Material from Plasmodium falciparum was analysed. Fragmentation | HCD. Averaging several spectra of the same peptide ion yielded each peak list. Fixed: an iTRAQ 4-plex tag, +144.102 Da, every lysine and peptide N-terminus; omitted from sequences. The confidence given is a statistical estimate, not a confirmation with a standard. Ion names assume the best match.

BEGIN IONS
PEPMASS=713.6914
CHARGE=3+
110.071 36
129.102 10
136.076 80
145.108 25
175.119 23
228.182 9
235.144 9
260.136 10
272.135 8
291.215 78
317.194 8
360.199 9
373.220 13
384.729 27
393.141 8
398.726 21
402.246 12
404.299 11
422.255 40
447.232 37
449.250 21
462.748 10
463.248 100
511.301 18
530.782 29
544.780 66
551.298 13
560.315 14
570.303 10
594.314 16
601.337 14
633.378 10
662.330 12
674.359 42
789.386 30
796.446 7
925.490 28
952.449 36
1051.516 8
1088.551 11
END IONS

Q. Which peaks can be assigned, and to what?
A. 175.119 is y1 +R | 360.199 is y3 +AN | 447.232 is y4 +S | 560.315 is y5 +L | 674.359 is y6 +N | 789.386 is y7 +D | 952.449 is y8 +Y | 1051.516 is y9 +V | 260.136 is b1 +D | 633.378 is b3 +KT | 317.194 is b3++ | 796.446 is b4 +Y | 398.726 is b4++ | 925.490 is b5 +E | 463.248 is b5++ | 1088.551 is b6 +Y | 544.780 is b6++ | 594.314 is b7++ +V | 272.135 is y2-NH3 | 393.141 is internal-YDN | 136.076 is Imm-Y | 145.108 is whole tag

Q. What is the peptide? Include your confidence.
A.
* DKTYEYVYDNLSANR (99%)

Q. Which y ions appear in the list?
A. y1, y3, y4, y5, y6, y7, y8 and y9.

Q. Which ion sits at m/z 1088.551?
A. That's b6 at m/z 1088.551, in other words the first 6 residues (DKTYEY), charge 1+.

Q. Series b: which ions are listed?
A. b1, b3, b4, b5, b6 and b7.